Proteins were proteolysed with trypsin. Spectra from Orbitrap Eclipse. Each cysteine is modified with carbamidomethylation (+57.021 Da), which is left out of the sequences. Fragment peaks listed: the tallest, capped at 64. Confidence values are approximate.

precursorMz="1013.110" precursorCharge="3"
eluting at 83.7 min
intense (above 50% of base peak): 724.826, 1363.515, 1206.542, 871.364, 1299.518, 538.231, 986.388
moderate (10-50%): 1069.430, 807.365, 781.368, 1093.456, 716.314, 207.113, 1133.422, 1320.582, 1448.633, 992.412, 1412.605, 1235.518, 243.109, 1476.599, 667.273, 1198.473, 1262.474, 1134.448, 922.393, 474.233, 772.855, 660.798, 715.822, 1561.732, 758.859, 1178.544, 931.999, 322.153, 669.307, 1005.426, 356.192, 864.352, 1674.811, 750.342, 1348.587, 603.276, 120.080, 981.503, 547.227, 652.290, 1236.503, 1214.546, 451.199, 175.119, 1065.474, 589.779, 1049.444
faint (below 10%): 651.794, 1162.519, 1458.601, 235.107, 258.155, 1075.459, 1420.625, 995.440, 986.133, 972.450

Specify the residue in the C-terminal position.
Arginine (R).

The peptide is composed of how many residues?
25 residues.

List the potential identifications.
SFNDERDQTLNQLLTEM(+15.99)DGFESEM(+15.99)R
Confidence in the match: 99%
Alternatives: none found

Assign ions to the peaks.
ion	m/z
y1+	175.119
y2+	322.153
y3+	451.199
y4+	538.231
y5+	667.273
y7+	871.364
y8+	986.388
y9+	1133.422
y10+	1262.474
y11+	1363.515
y12+	1476.599
b2+	235.107
b7+	864.352
b8+	992.412
b9+	1093.456
b9++	547.227
b10+	1206.542
b11+	1320.582
b11++	660.798
b12+	1448.633
b12++	724.826
b13+	1561.732
b13++	781.368
b14+	1674.811
y2-CH4SO+	258.155
y4-CH4SO+	474.233
y5-CH4SO+	603.276
y6-CH4SO+	750.342
y7-CH4SO+	807.365
y8-CH4SO+	922.393
y9-CH4SO+	1069.430
y10-CH4SO+	1198.473
y11-CH4SO+	1299.518
y12-CH4SO+	1412.605
y12-H2O+	1458.601
y20-NH3++	1214.546
b9-H2O+	1075.459
b11-H2O++	651.794
b11-NH3++	652.290
b12-H2O++	715.822
b12-NH3++	716.314
b13-NH3++	772.855
a2+	207.113
a10+	1178.544
internal NQ	243.109
internal LNQ	356.192
immonium F	120.080

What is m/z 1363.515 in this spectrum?
m/z 1363.515: y11+, the last 11 residues (TEMDGFESEMR), charge 1+.